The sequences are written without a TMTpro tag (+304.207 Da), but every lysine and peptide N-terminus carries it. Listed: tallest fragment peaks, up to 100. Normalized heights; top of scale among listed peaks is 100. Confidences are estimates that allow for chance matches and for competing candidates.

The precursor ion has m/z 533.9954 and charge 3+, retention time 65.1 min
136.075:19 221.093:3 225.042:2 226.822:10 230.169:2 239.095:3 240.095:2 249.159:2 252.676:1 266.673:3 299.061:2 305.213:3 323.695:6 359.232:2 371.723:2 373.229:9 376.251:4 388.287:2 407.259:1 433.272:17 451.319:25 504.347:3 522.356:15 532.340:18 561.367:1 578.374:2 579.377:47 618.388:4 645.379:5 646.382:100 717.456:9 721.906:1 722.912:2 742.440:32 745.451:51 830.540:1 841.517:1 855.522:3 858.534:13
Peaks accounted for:
* 136.075 = imm Y
* 221.093 = internal YG
* 305.213 = tag ion
* 371.723 = y4(2+)
* 376.251 = b1
* 433.272 = b2
* 451.319 = y1
* 504.347 = a3
* 522.356 = y2
* 532.340 = b3
* 561.367 = y3-H2O
* 579.377 = y3
* 618.388 = a4
* 646.382 = b4
* 717.456 = a5
* 742.440 = y4
* 745.451 = b5
* 830.540 = a6
* 855.522 = y5
* 858.534 = b6
Candidates, best first:
#1 AGVNVLYGAK (confident, 99%)
Calculated monoisotopic mass: 1598.9641 Da | Precursor error: +0.2 ppm | Share of listed intensity explained: 87% | Bond coverage: 9 of 9 | Source protein: Dihydrolipoyl dehydrogenase (pdhD, Q6MPR7) | Protein positions: 228-237 | Species: Bdellovibrio bacteriovorus | Order not fixed by the main ion series: none

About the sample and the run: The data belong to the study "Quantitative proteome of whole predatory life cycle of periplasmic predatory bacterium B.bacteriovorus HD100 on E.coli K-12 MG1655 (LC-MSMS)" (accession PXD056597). Organism(s): Bdellovibrio bacteriovorus HD100. The sample: strain: HD100 and K-12 MG1655; material: cell pellet; genotype: wild type; medium: Ca/HEPES buffer. The digesting enzyme was trypsin. The mass spectrometer was Orbitrap Fusion Lumos.